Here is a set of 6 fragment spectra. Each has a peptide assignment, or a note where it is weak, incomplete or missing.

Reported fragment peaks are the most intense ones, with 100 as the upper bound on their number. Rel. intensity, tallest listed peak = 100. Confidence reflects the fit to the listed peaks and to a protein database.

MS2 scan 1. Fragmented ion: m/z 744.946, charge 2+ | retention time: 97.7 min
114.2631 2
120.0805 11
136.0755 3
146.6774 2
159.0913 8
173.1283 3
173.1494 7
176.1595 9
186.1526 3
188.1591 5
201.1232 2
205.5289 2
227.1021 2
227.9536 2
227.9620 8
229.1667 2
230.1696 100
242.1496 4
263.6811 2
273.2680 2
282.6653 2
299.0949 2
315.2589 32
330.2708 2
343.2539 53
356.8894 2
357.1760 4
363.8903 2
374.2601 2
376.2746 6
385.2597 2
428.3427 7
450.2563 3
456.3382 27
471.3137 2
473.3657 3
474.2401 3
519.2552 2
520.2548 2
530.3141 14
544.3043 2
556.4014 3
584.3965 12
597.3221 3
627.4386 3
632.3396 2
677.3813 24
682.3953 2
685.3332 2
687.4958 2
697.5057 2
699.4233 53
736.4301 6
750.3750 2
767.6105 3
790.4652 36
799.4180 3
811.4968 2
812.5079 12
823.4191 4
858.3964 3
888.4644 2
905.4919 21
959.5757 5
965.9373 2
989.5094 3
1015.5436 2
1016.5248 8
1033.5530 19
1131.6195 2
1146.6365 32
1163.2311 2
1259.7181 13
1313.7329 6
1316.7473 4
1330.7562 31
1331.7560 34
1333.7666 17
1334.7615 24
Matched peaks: 376.2746 = y1+ +K(+229.16), 530.3141 = y3+ +N(-17.03)G, 677.3813 = y4+ +F, 790.4652 = y5+ +L, 905.4919 = y6+ +D, 1033.5530 = y7+ +Q, 1146.6365 = y8+ +L, 343.2539 = b1+ +(+229.16)-L, 456.3382 = b2+ +L, 584.3965 = b3+ +Q, 699.4233 = b4+ +D, 812.5079 = b5+ +L, 959.5757 = b6+ +F, 888.4644 = y6-NH3+, 1015.5436 = y7-H2O+, 1016.5248 = y7-NH3+, 682.3953 = b4-NH3+, 315.2589 = a1+, 428.3427 = a2+, 556.4014 = a3+, 736.4301 = precursor-NH3++, 242.1496 = internal LQ, 357.1760 = internal LQD, 120.0805 = imm F, 230.1696 = tag ion
Best match: (+229.16)-LLQDLFN(-17.03)GK(+229.16) 0.75

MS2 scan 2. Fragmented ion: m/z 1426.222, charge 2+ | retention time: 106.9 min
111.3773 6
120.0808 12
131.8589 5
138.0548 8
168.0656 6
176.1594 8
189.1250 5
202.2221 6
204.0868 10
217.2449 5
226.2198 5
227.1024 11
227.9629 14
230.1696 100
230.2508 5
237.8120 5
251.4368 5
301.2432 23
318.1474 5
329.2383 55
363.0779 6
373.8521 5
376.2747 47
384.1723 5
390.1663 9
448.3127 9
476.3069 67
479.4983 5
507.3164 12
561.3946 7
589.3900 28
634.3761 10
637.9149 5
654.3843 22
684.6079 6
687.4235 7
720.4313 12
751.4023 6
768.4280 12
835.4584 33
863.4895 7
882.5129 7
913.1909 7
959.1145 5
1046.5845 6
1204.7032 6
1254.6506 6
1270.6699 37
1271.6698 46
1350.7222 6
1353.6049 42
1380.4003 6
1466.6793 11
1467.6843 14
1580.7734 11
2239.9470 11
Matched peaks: 376.2747 = y1+ +K(+229.16), 507.3164 = y2+ +M, 654.3843 = y3+ +F, 768.4280 = y4+ +N, 1270.6699 = y8+, 329.2383 = b1+ +(+229.16)-V, 476.3069 = b2+ +F, 589.3900 = b3+ +I, 720.4313 = b4+ +M, 835.4584 = b5+ +D, 1353.6049 = b9+, 1466.6793 = b10+ +L, 751.4023 = y4-NH3+, 301.2432 = a1+, 448.3127 = a2+, 561.3946 = a3+, 227.1024 = internal PE, 390.1663 = internal PEY, 120.0808 = imm F, 230.1696 = tag ion, 1271.6698 = y8+ isotope, 1467.6843 = b10+ isotope
Best match: (+229.16)-VFIMDNC(+57.02)EDLIPEYLNFMK(+229.16) via the M+2 peak 0.99

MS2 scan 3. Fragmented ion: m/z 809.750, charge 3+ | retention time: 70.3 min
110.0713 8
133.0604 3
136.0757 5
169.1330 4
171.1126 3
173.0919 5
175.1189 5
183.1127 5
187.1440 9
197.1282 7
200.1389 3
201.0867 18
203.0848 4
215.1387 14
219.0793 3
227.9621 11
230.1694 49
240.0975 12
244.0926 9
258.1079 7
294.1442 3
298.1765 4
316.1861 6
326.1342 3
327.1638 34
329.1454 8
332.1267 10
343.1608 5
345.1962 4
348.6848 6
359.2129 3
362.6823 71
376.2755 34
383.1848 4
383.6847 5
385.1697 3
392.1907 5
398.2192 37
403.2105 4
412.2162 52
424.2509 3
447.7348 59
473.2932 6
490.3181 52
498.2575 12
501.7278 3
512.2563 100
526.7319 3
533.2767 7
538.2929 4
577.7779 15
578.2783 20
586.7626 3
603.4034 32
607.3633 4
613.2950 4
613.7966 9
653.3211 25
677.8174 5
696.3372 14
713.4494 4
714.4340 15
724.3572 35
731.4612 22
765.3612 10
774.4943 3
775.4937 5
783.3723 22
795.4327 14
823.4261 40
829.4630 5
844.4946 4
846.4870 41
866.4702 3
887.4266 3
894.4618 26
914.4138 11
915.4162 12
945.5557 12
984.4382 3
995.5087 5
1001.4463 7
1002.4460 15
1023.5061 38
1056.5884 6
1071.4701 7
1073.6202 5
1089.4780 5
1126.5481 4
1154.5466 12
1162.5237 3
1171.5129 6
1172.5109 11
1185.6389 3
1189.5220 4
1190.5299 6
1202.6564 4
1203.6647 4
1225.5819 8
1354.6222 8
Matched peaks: 376.2755 = y1+ +K(+229.16), 490.3181 = y2+ +N, 603.4034 = y3+ +L, 731.4612 = y4+ +Q, 846.4870 = y5+ +D, 945.5557 = y6+ +V, 1073.6202 = y7+ +Q, 1202.6564 = y8+ +E, 424.2509 = b1+ +(+229.16)-H(+57.02), 538.2929 = b2+ +N, 653.3211 = b3+ +D, 327.1638 = b3++, 724.3572 = b4+ +A, 362.6823 = b4++, 823.4261 = b5+ +V, 412.2162 = b5++, 894.4618 = b6+ +A, 447.7348 = b6++, 1023.5061 = b7+ +E, 512.2563 = b7++, 1154.5466 = b8+ +M, 577.7779 = b8++, 1225.5819 = b9+ +A, 613.2950 = b9++, 1354.6222 = b10+ +E, 677.8174 = b10++, 473.2932 = y2-NH3+, 713.4494 = y4-H2O+, 714.4340 = y4-NH3+, 829.4630 = y5-NH3+, 1056.5884 = y7-NH3+, 1185.6389 = y8-NH3+, 403.2105 = b5-H2O++, 795.4327 = a5+, 866.4702 = a6+, 995.5087 = a7+, 1126.5481 = a8+, 171.1126 = internal AV, 173.0919 = internal AE-CO, 201.0867 = internal AE, 203.0848 = internal MA, 240.0975 = internal EQ-H2O, 244.0926 = internal DQ, 258.1079 = internal EQ, 329.1454 = internal AEQ, 332.1267 = internal AEM, 343.1608 = internal QVD, 110.0713 = imm H, 230.1694 = tag ion, 578.2783 = b8++ isotope, 1203.6647 = y8+ isotope
Best match: (+229.16)-H(+57.02)NDAVAEMAEQVDQLNK(+229.16) 0.90

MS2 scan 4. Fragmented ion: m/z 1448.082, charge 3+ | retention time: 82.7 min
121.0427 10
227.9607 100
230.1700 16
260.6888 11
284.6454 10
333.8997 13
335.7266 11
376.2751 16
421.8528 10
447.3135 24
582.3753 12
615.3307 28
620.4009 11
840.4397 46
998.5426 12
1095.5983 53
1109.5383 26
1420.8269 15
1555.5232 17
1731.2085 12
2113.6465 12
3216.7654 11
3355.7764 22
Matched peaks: 376.2751 = y1+ +K(+229.16), 447.3135 = y2+ +A, 998.5426 = y7+, 1095.5983 = y8+ +P, 1420.8269 = y11+ +IVL, 615.3307 = b3+ +(+229.16)-EQQ, 840.4397 = b5+ +PQ, 1109.5383 = b8+ +PGD, 230.1700 = tag ion
Best match: (+229.16)-EQQPQPGDPANSSSTGQGPESTVVEAIIVLPHEDAVAK(+229.16) via the M+1 peak 0.60

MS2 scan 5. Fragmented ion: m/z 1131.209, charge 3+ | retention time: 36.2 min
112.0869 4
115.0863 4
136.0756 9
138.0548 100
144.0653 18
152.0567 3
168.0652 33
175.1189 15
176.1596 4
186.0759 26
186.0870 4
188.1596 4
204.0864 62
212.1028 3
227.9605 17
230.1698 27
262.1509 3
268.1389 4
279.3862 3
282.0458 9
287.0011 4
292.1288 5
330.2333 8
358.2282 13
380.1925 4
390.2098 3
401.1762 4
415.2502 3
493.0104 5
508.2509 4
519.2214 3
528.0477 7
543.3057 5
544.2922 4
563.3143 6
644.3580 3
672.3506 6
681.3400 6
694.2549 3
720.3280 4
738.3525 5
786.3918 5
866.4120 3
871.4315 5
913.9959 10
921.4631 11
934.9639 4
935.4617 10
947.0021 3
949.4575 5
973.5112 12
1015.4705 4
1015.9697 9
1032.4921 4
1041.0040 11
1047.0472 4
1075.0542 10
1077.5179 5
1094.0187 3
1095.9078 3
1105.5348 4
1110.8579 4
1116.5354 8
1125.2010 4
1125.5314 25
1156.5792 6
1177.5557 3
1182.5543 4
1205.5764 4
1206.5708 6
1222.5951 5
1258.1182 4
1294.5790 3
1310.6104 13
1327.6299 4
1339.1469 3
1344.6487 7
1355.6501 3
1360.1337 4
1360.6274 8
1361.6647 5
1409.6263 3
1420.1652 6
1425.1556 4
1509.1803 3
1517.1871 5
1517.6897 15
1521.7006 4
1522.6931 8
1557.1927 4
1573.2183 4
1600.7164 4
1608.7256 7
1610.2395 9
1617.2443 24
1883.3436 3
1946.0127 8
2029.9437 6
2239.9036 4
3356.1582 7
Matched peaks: 175.1189 = y1+ +R, 262.1509 = y2+ +S, 390.2098 = y3+ +Q, 738.3525 = y6+ +GQY, 866.4120 = y7+ +Q, 1182.5543 = y10+ +TQS, 1310.6104 = y11+ +Q, 1522.6931 = y13+ +PN(+0.98), 2029.9437 = y18+, 1015.4705 = y18++, 1360.1337 = y24++, 1517.1871 = y27++ +GQE, 358.2282 = b1+ +(+229.16)-Q, 415.2502 = b2+ +G, 543.3057 = b3+ +Q, 672.3506 = b4+ +E, 786.3918 = b6+ +GG, 949.4575 = b7+ +Y, 1077.5179 = b8+ +Q, 1205.5764 = b9+ +Q, 1361.6647 = b10+ +R, 934.9639 = b15++, 1041.0040 = b17++ +PN(+0.98), 1355.6501 = b23++, 1344.6487 = b10-NH3+, 1032.4921 = b17-NH3++, 330.2333 = a1+, 644.3580 = a4+, 921.4631 = a7+, 1125.2010 = precursor-NH3+++, 380.1925 = internal PPGQ, 401.1762 = internal QSQG, 508.2509 = internal PPGQQ, 112.0869 = imm R-NH3, 136.0756 = imm Y, 230.1698 = tag ion, 935.4617 = b15++ isotope, 1015.9697 = y18++ isotope, 1125.5314 = precursor-NH3+++ isotope, 1206.5708 = b9+ isotope, 1360.6274 = y24++ isotope, 1517.6897 = y27++ isotope
Best match: (+229.16)-QGQEGGYQQRPPGQQPN(+0.98)QTQSQGQYQSR via the M+1 peak 0.70; (+229.16)-QGQEGGYQQRPPGQ(+0.98)QPNQTQSQGQYQSR via the M+1 peak 0.15

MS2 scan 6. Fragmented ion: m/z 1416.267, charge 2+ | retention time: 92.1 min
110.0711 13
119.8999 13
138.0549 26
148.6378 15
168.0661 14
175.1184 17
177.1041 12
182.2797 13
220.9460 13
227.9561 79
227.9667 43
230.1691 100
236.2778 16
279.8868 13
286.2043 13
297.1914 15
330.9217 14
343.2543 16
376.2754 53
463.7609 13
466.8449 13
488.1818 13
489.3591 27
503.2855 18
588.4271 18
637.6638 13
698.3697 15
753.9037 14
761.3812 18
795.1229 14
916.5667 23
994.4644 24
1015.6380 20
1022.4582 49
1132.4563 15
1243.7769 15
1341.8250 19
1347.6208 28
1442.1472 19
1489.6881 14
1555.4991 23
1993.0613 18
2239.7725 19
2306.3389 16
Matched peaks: 376.2754 = y1+ +K(+229.16), 489.3591 = y2+ +L, 588.4271 = y3+ +V, 916.5667 = y6+ +AQE, 1015.6380 = y7+ +V, 1341.8250 = y11+, 343.2543 = b1+ +(+229.16)-I, 503.2855 = b2+ +C(+57.02), 761.3812 = b5+ +SGN, 1022.4582 = b7+ +TC(+57.02), 1347.6208 = b10+ +PLD, 1489.6881 = b12+ +AA, 994.4644 = a7+, 230.1691 = tag ion
Best match: (+229.16)-IC(+57.02)SGNTC(+57.02)PLDAAVGGIVAQEVLK(+229.16) via the M+1 peak 0.99

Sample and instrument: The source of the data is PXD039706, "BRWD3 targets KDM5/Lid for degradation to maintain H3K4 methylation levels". Sample from Drosophila melanogaster. The sample: material: embryos; time: 18-24 h after egg laying; extract: anti-HA immunoprecipitation; mixed conditions: BRWD3-HA IP and Oregon-R control IP, 3 replicates each. The peptides come from proteins digested with trypsin. Spectra were recorded on Orbitrap Fusion using HCD fragmentation.